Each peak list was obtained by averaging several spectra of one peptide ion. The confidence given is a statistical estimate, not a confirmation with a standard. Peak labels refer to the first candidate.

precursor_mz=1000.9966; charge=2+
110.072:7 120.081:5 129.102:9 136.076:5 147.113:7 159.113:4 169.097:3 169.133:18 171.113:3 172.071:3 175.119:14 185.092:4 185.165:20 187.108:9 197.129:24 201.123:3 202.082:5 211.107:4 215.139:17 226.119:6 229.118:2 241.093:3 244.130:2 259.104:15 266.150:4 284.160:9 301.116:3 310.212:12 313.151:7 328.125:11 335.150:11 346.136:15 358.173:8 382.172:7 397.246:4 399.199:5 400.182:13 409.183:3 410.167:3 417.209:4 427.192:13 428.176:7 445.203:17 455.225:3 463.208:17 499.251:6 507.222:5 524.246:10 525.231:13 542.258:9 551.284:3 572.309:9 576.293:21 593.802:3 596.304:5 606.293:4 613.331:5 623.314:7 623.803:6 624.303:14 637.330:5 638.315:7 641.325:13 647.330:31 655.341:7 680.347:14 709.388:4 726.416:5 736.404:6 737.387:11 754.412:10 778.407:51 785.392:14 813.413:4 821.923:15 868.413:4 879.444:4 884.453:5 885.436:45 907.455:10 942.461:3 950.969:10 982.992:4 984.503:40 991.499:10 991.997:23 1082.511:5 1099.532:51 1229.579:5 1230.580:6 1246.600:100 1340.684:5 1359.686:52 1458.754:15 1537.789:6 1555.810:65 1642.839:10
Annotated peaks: 110.072: immonium H, 120.081: immonium F, 159.113: a2+, 169.097: b2-H2O+, 169.133: internal PV-CO, 175.119: y1+, 185.092: internal SP, 187.108: b2+, 197.129: internal PV, 201.123: internal VT, 226.119: b3-H2O+, 244.130: b3+, 266.150: internal SPV-H2O, 284.160: internal SPV, 310.212: internal PVI, 335.150: y2+, 397.246: internal SPVI, 428.176: b5-H2O+, 445.203: y3-H2O+, 463.208: y3+, 525.231: b6-H2O+, 572.309: internal PVIFD, 576.293: y4+, 623.803: y10++, 624.303: b7-H2O+, 647.330: y5+, 680.347: y11++, 737.387: b8-H2O+, 778.407: y13++, 813.413: y14-NH3++, 821.923: y14++, 868.413: y7-NH3+, 879.444: y15++, 884.453: b9-H2O+, 885.436: y7+, 942.461: y17-H2O++, 984.503: y8+, 991.997: p-H2O++, 1082.511: y9-NH3+, 1099.532: y9+, 1229.579: y10-NH3+, 1230.580: y10-NH3+ 13C, 1246.600: y10+, 1359.686: y11+, 1458.754: y12+, 1537.789: y13-H2O+, 1555.810: y13+, 1642.839: y14+
First choice: VSGN(deam)SPVIFDVTHALQC(cam)R 99%
Mods: deamidation on N4 and carbamidomethylation on C17
Monoisotopic mass: 1999.9786 Da
Protein match: 2-dehydro-3-deoxyphosphooctonate aldolase (kdsA, P0A715)
Location: 190-207
Species: Escherichia coli
Order not fixed by the main ion series: V1-S2, T12-H13

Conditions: The sample was sourced from Escherichia coli. Peptide fragmentation: HCD.